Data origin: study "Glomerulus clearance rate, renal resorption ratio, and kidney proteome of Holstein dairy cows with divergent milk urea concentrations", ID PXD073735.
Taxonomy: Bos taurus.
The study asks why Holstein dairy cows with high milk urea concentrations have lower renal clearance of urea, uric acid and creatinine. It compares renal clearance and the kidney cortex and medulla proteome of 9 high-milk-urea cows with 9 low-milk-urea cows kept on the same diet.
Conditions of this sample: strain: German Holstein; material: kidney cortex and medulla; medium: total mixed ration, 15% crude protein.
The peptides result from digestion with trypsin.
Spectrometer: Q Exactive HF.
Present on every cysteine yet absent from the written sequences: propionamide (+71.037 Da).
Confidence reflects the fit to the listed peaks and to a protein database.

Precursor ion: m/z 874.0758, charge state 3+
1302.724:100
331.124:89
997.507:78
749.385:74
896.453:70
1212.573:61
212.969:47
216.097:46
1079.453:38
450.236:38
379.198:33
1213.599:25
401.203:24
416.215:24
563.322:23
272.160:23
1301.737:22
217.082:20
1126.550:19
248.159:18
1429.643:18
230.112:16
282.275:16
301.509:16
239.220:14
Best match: TGIEQGSN(deam)AGYLSESQTFGELAMTK, tentative; else TGIEQGSNAGYLSESQ(deam)TFGELAMTK, speculative; else TGIEQ(deam)GSNAGYLSESQTFGELAMTK, speculative; else TGIEQGSNAGYLSESQTFGELAMTK isolated at M+1, speculative
Source protein: Trifunctional enzyme subunit alpha, mitochondrial (HADHA, Q3SZ00) | Position in protein: 310-334 | Observed mass: 2619.206 Da
Fragment matches for the leading candidate: {"216.10": "int(SQ)", "217.08": "int(SE)", "230.11": "int(QT)", "248.16": "y2", "272.16": "b3", "331.12": "int(GSN(deam)A)", "379.20": "y3", "401.20": "b4", "450.24": "y4", "563.32": "y5", "749.39": "y7", "896.45": "y8", "997.51": "y9", "1079.45": "b11", "1212.57": "y11"}